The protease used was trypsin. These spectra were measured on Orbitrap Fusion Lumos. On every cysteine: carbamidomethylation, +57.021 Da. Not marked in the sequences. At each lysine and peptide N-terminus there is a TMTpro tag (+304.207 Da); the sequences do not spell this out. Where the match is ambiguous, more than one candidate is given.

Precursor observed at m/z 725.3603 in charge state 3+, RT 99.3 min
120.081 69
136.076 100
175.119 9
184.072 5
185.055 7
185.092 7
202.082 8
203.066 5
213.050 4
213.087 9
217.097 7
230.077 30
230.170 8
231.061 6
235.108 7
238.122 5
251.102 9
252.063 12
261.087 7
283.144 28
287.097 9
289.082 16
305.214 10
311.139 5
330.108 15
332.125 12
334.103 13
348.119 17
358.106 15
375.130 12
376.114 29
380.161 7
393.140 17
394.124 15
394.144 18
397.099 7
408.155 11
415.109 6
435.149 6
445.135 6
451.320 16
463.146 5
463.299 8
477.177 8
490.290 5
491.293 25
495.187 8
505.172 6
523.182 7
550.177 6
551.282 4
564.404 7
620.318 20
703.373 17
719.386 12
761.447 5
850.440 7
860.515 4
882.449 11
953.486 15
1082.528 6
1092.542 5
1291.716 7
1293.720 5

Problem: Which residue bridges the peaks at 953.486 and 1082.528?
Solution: The separation is 129.042, consistent with glutamate (E) at residue mass 129.043.

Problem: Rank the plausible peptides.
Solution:
1. WPDFNQEAYVGGTMVR (0.99)

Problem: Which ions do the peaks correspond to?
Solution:
120.081 F immonium
136.076 Y immonium
175.119 y1
305.214 intact tag
463.299 a1
491.293 b1
620.318 y6
703.373 b3
719.386 y7
850.440 b4
882.449 y8
953.486 y9
1082.528 y10
1092.542 b6

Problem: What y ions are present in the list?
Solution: y1, y6, y7, y8, y9 and y10.

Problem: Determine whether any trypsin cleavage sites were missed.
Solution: Zero missed sites.